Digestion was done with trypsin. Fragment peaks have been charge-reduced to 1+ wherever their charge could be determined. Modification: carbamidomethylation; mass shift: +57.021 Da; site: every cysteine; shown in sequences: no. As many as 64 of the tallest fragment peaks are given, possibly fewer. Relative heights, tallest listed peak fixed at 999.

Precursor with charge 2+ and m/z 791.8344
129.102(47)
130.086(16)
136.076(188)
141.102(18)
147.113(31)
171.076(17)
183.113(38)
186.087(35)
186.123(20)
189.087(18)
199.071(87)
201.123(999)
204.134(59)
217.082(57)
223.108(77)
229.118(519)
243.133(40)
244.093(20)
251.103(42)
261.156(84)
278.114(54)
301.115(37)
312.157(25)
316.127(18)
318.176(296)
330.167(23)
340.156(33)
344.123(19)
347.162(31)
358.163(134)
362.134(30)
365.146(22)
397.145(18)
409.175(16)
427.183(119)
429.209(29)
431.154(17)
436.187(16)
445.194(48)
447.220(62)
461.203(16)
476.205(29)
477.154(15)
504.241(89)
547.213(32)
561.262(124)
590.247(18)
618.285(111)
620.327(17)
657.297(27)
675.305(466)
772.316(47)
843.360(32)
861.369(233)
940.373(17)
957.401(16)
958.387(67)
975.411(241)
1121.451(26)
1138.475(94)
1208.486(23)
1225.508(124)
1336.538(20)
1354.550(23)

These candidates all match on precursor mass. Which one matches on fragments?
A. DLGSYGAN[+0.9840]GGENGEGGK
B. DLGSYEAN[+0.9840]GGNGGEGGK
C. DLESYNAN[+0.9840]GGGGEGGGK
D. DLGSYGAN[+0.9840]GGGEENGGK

C.

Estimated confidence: 0.98
Explained peaks: 129.10 [y1-H2O], 130.09 [y1-NH3], 136.08 [immonium Y], 147.11 [y1], 186.09 [internal NA], 186.12 [y2-H2O], 189.09 [internal ES-CO], 199.07 [internal ES-H2O], 201.12 [a2], 204.13 [y2], 217.08 [internal ES], 223.11 [internal SY-CO], 229.12 [b2], 243.13 [internal LE], 244.09 [internal AN[+0.9840]G], 251.10 [internal SY], 261.16 [y3], 278.11 [internal YN], 301.12 [internal NAN[+0.9840]], 318.18 [y4], 330.17 [a3], 358.16 [b3], 365.15 [internal SYN], 427.18 [b4-H2O], 429.21 [y5-H2O], 445.19 [b4], 447.22 [y5], 504.24 [y6], 561.26 [y7], 590.25 [b5-H2O], 618.29 [y8], 657.30 [y9-H2O], 675.31 [y9], 772.32 [y10-H2O], 843.36 [y11-H2O], 861.37 [y11], 957.40 [y12-H2O], 958.39 [y12-NH3], 975.41 [y12], 1121.45 [y13-NH3], 1138.48 [y13], 1208.49 [y14-NH3], 1225.51 [y14], 1336.54 [y15-H2O], 1354.55 [y15]